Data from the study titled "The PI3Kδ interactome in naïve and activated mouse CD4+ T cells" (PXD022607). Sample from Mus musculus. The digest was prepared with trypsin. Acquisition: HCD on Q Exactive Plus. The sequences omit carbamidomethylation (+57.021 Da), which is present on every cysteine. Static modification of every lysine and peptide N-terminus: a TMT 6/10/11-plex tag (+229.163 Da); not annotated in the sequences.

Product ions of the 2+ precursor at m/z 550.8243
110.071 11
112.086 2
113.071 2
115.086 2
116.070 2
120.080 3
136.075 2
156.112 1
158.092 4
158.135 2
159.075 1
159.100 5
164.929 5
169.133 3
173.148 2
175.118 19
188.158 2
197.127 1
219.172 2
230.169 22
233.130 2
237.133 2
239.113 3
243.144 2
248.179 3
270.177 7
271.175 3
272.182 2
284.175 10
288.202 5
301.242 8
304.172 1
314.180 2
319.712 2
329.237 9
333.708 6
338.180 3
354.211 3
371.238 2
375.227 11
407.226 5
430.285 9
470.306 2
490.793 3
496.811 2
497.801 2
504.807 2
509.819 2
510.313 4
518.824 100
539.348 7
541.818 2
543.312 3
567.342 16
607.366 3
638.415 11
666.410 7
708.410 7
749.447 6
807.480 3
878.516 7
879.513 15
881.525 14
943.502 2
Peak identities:
- y1, 175.12
- y2, 288.20
- b1, 329.24
- b2, 430.29
- b3, 567.34
- b4, 666.41
- b4++, 333.71
- b5++, 407.23
- y1-NH3, 158.09
- y2-NH3, 271.18
- y3-CH4SO, 371.24
- y4-CH4SO, 470.31
- y5-CH4SO, 607.37
- y6-CH4SO, 708.41
- b5-CH4SO, 749.45
- a1, 301.24
- a3, 539.35
- a4, 638.42
- p-CH4SO++, 518.82
- p-H2O++, 541.82
- internal THV, 338.18
- H immonium, 110.07
- R-NH3 immonium, 112.09
- cleaved tag, 230.17
Ranking: {"VTHVM(ox)IR": 0.98}
Modifications: oxidation on M5 | Elemental formula: C45[13C]4H86N13[15N]O12S | Calculated monoisotopic mass: 1099.6375 Da | Precursor error: -3.1 ppm | Share of listed intensity explained: 65% | From protein: Tyrosine-protein phosphatase non-receptor type 11 (Ptpn11, P35235) | Position in protein: 167-173 | Protein's organism: Mus musculus | Precursor neutral mass: 1099.634 Da